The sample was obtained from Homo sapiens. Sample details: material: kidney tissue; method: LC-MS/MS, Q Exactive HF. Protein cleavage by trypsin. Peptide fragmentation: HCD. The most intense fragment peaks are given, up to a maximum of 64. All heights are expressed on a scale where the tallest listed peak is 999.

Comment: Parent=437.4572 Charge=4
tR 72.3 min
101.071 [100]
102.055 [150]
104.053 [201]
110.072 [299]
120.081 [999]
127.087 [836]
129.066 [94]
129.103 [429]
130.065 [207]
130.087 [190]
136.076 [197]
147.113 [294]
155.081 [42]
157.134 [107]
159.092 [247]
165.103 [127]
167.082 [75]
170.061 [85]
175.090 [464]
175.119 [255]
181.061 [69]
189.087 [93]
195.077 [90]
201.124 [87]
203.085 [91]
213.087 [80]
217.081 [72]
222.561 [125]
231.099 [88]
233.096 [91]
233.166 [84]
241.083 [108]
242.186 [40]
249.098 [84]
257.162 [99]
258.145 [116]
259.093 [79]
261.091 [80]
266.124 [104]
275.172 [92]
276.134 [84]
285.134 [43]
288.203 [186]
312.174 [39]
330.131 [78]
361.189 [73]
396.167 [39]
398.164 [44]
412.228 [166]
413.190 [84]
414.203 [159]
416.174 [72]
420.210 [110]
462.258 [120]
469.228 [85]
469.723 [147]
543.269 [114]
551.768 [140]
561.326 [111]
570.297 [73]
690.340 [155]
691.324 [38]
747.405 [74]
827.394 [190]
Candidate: AMEEALFQHFMHQK (confidence 0.99)
Calculated monoisotopic mass: 1745.8018 Da
Mass error: -1.2 ppm
Bonds covered: 8 of 13
Protein match: Sp110 nuclear body protein (SP110, Q9HB58)
Measured neutral mass: 1745.800 Da
Order taken from the database: A1-M2, E3-L6, F7-Q8
What each peak is: 101.071 = immonium Q | 102.055 = immonium E | 104.053 = immonium M | 110.072 = immonium H | 120.081 = immonium F | 129.103 = y1-H2O | 130.087 = y1-NH3 | 147.113 = y1 | 175.090 = a2 | 203.085 = b2 | 257.162 = y2-H2O | 258.145 = y2-NH3 | 275.172 = y2 | 330.131 = EEA internal | 412.228 = y3 | 413.190 = FQH internal | 414.203 = y6++ | 416.174 = HFM internal | 469.723 = y7-NH3++ | 543.269 = y4 | 551.768 = y8++ | 690.340 = y5 | 827.394 = y6